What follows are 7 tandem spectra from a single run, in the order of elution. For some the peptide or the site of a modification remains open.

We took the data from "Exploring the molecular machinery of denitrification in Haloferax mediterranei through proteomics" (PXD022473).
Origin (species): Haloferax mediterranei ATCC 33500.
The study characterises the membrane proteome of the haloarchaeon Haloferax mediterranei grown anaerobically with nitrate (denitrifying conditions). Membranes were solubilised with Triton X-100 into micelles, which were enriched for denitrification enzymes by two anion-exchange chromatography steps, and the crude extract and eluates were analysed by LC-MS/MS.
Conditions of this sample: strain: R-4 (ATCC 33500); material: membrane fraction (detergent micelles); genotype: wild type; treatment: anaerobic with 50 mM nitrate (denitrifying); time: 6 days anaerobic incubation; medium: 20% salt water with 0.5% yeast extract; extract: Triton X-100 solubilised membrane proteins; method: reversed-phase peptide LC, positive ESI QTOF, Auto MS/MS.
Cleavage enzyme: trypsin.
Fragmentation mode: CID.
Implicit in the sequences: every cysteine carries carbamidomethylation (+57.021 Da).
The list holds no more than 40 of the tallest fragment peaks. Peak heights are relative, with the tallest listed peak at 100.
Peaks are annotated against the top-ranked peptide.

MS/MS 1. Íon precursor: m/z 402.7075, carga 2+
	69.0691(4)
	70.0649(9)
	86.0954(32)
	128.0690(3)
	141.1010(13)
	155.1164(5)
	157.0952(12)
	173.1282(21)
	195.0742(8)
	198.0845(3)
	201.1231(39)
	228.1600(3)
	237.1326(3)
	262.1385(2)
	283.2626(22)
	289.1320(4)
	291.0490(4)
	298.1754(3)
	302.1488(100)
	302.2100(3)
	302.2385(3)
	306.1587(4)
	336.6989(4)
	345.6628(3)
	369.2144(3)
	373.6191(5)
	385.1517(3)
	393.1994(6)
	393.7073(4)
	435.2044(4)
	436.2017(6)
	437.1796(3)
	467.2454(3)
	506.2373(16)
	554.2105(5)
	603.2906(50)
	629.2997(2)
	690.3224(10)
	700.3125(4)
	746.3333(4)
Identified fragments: [(70.0649, "P immonium"), (86.0954, "L/I immonium"), (173.1282, "a2"), (201.1231, "b2"), (289.1320, "y2-17"), (298.1754, "b3"), (302.1488, "y5^2+"), (306.1587, "y2"), (345.6628, "y6^2+"), (369.2144, "b4"), (393.1994, "p-18^2+"), (435.2044, "y3"), (506.2373, "y4"), (603.2906, "y5"), (629.2997, "b6"), (690.3224, "y6")]
Likeliest peptide: ISPAEMR picked at isotope +1 [99%]
Formula: C33H58N10O11S
Theoretical neutral mass: 802.4007 Da
Bonds covered: 6 of 6
Protein: 2-oxo acid dehydrogenase subunit E2 (pdhC, I3R8Q8)
Protein's organism: Haloferax mediterranei
Measured neutral mass: 803.400 Da (M+1 peak)

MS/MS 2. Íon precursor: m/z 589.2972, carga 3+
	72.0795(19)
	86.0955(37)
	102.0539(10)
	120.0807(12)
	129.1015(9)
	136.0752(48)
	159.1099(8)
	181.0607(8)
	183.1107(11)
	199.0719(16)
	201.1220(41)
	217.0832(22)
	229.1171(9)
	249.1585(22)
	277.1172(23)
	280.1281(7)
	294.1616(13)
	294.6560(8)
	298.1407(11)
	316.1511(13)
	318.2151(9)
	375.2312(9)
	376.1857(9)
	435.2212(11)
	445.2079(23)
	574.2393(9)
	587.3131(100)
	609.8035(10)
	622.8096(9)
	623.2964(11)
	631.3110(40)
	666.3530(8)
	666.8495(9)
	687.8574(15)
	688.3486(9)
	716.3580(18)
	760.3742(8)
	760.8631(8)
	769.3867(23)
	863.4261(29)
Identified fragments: [(72.0795, "V immonium"), (86.0955, "L/I immonium"), (102.0539, "a1"), (129.1015, "y1-18"), (136.0752, "Y immonium"), (201.1220, "a2"), (229.1171, "b2"), (318.2151, "y2"), (622.8096, "y10-17^2+"), (631.3110, "y10^2+"), (687.8574, "y11^2+"), (760.3742, "y12-18^2+"), (760.8631, "y12-17^2+"), (769.3867, "y12^2+")]
Likeliest peptide: EVYIGQHELYTDK[+43.0058]K [30%]; EVYIGQHELYTDKK[+43.0058] [10%]
Measured neutral mass: 1764.870 Da

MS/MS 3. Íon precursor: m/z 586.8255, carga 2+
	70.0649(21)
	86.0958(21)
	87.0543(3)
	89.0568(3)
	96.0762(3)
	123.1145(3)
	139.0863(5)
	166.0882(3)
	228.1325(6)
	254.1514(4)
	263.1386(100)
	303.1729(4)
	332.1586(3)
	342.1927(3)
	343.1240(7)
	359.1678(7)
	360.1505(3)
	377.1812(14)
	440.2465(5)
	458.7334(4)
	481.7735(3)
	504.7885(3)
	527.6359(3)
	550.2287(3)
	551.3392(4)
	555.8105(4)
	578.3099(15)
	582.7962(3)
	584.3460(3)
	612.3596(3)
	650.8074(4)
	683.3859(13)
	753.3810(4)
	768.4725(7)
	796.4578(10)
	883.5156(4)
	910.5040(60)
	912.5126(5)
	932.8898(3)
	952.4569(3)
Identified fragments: [(70.0649, "P immonium"), (86.0958, "L/I immonium"), (87.0543, "N immonium"), (166.0882, "y1"), (228.1325, "internal IN"), (263.1386, "y2"), (342.1927, "b7^2+"), (359.1678, "y3-18"), (360.1505, "y3-17"), (377.1812, "y3"), (578.3099, "p-17^2+"), (683.3859, "b7"), (768.4725, "a8"), (796.4578, "b8"), (910.5040, "b9")]
Likeliest peptide: RDIVGAAINPF [55%]
Measured neutral mass: 1171.636 Da

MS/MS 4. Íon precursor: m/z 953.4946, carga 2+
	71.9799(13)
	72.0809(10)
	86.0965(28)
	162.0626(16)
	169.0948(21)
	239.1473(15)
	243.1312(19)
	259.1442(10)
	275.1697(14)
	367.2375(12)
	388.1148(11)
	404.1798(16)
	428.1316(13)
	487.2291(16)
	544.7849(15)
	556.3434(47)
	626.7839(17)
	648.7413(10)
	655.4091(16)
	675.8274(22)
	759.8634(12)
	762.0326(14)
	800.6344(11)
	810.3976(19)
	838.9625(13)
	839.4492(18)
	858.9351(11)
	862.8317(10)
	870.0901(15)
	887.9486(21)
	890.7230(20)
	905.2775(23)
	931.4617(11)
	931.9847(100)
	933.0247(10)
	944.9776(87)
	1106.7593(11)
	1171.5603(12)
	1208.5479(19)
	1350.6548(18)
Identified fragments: no ion series assigned
Likeliest peptide: not identified
Measured neutral mass: 1904.975 Da

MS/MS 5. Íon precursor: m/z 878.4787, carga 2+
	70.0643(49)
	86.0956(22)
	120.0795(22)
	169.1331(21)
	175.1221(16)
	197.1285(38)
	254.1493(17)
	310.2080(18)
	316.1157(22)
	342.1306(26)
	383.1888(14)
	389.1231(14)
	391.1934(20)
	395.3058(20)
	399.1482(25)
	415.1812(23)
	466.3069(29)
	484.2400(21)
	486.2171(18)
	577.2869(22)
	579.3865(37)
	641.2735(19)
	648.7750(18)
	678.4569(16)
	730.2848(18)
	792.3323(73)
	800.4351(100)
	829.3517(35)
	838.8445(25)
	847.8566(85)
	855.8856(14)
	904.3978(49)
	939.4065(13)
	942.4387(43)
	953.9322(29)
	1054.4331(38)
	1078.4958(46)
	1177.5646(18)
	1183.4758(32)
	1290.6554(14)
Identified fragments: [(70.0643, "P immonium"), (86.0956, "L/I immonium"), (175.1221, "y1"), (254.1493, "b3"), (391.1934, "y3"), (466.3069, "b5"), (577.2869, "y5"), (579.3865, "b6"), (678.4569, "b7"), (800.4351, "y15^2+"), (1078.4958, "y10"), (1177.5646, "y11"), (1290.6554, "y12")]
Likeliest peptide: GVPVLLVN[+0.9840]GDTLSVTDR [85%]
Formula: C76H130N20O27
Theoretical neutral mass: 1754.9414 Da
Mass error: +0.8 ppm
Bonds covered: 8 of 16
Protein: Cobyrinic acid ac-diamide synthase (pta, I3R3A5)
Protein's organism: Haloferax mediterranei
Measured neutral mass: 1754.943 Da

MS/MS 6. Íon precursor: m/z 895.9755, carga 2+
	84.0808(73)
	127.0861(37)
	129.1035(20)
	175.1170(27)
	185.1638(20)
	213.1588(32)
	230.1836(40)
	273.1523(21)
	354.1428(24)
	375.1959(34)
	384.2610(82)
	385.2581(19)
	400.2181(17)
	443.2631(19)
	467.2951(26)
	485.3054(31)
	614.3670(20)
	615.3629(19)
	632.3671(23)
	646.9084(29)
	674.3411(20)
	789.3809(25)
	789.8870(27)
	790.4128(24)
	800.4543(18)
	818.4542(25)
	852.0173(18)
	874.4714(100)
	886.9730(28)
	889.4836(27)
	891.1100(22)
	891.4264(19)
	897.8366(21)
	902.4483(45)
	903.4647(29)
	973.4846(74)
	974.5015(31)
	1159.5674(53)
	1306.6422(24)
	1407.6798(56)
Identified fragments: [(175.1170, "y1"), (185.1638, "a2"), (213.1588, "b2"), (273.1523, "internal K[+43.0058]T"), (375.1959, "y3"), (384.2610, "b3"), (467.2951, "b4-18"), (485.3054, "b4"), (614.3670, "b5-18"), (632.3671, "b5"), (674.3411, "y6"), (789.3809, "y7"), (789.8870, "y13^2+"), (800.4543, "b6-18"), (818.4542, "b6"), (886.9730, "p-18^2+"), (889.4836, "b7"), (902.4483, "y8"), (973.4846, "y9"), (1159.5674, "y10"), (1306.6422, "y11"), (1407.6798, "y12")]
Likeliest peptide: IVK[+43.0058]TFWALDADLAER [90%]
Formula: C82H127N21O24
Theoretical neutral mass: 1789.9363 Da
Mass error: +0.1 ppm
Bonds covered: 10 of 14
Protein: A-type ATP synthase subunit A (atpA, I3R1D1)
Protein's organism: Haloferax mediterranei
Measured neutral mass: 1789.936 Da

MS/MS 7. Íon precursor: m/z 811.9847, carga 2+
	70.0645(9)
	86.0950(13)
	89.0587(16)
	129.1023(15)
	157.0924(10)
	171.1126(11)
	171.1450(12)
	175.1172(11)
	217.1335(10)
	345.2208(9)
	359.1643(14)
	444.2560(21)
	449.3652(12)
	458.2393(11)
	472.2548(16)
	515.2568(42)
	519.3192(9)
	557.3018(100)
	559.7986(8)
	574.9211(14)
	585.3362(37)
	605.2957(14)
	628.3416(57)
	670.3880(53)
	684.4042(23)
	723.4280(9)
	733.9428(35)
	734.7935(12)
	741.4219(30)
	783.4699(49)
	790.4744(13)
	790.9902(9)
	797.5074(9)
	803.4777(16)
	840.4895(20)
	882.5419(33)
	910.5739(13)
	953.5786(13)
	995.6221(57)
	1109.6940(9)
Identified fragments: [(70.0645, "P immonium"), (86.0950, "L/I immonium"), (129.1023, "a1"), (171.1126, "internal GL"), (175.1172, "y1"), (345.2208, "y3"), (458.2393, "b4"), (515.2568, "b5"), (557.3018, "y5"), (628.3416, "b6"), (670.3880, "y6"), (723.4280, "b7-18"), (733.9428, "y14^2+"), (741.4219, "b7"), (783.4699, "y7"), (803.4777, "p-17^2+"), (840.4895, "b8"), (882.5419, "y8"), (953.5786, "b9"), (995.6221, "y9")]
Likeliest peptide: [+43.0058]-IGPFGLLVIIPDAVR [85%]
Formula: C77H127N19O19
Theoretical neutral mass: 1621.9556 Da
Mass error: -0.4 ppm
Bonds covered: 10 of 14
Protein: NADH dehydrogenase (nuoH, I3R387)
Protein's organism: Haloferax mediterranei
Measured neutral mass: 1621.955 Da